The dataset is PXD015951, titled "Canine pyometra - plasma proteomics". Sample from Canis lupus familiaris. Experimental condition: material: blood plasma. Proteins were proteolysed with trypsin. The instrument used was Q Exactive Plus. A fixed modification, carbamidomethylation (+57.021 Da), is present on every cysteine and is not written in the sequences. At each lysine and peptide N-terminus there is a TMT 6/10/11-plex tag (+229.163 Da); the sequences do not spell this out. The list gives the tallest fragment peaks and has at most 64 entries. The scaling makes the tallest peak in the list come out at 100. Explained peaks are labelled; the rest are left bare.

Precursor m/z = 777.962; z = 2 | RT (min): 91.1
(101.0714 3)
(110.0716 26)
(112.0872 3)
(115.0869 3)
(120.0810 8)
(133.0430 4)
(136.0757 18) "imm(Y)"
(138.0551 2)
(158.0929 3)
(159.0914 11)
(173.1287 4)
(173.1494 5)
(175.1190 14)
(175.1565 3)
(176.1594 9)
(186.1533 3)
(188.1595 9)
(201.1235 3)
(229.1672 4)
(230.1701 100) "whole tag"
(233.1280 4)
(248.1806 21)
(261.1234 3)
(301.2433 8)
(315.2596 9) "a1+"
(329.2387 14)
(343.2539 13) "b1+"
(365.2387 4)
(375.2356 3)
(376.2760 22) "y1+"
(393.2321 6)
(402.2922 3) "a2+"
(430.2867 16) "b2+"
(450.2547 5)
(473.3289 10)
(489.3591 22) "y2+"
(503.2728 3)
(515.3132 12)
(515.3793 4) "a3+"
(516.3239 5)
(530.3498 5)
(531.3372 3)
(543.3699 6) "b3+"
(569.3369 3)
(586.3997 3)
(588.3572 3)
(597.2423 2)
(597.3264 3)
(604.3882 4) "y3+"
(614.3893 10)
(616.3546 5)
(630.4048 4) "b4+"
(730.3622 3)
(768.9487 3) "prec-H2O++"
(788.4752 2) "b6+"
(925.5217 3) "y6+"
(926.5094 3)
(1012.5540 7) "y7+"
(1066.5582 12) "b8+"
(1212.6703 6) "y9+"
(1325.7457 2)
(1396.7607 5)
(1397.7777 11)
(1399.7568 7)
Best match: LSISGTYDLK
Conf.: 99%
Theoretical neutral mass: 1553.9071 Da
Bond coverage: 8 of 9
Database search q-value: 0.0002
Neutral mass: 1553.909 Da
Order not fixed by the main ion series: G5-T6